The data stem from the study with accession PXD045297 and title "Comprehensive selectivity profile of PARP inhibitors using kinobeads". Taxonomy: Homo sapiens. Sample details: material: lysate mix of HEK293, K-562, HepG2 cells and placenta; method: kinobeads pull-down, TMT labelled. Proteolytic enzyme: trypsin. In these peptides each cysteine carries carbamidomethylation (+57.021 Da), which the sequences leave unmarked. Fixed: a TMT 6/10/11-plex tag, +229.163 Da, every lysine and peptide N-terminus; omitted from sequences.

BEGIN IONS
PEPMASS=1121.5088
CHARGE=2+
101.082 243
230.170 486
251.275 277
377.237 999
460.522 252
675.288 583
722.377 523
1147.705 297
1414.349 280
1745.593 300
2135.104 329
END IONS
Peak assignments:
- y5, 675.288
- b1 +F, 377.237
- b4 +VMD, 722.377
- intact tag, 230.170
Rank 1: FVMDGGYLDQPDNCPER, 0.60